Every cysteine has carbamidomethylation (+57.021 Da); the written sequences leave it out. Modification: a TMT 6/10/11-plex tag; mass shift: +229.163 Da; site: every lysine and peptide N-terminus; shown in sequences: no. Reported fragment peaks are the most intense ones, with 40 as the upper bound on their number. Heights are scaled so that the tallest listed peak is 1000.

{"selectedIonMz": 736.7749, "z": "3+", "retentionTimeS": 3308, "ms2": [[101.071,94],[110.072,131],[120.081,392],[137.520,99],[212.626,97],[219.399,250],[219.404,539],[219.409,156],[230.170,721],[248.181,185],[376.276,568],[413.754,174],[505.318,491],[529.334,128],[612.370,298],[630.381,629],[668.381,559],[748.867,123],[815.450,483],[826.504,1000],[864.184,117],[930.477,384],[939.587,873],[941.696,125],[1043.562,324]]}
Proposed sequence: WITPVLLLIDFYEK
Estimated confidence: 0.99
Mods: only the fixed ones
Theoretical neutral mass: 2207.3012 Da
Mass error: +0.8 ppm
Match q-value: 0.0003
Neutral mass: 2207.303 Da
Order not shown by the fragments: W1-I2, P4-V5
Assigned peaks: 376.276 y1, 505.318 y2, 668.381 y3, 815.450 y4, 930.477 y5, 1043.562 y6, 529.334 b2, 630.381 b3, 826.504 b5, 939.587 b6, 612.370 b3-H2O, 120.081 imm. F, 230.170 whole tag

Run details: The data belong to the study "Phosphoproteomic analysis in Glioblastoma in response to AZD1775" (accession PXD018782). The sample originates from Homo sapiens. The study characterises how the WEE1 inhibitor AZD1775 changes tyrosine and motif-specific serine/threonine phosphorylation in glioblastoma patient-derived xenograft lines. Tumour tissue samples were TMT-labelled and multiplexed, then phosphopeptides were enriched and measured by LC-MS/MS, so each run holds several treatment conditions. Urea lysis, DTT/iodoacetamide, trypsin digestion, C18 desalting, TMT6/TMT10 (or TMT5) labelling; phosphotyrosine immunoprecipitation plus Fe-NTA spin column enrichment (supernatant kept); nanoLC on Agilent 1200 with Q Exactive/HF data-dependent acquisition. The proteins were cleaved with trypsin. Fragmentation = HCD.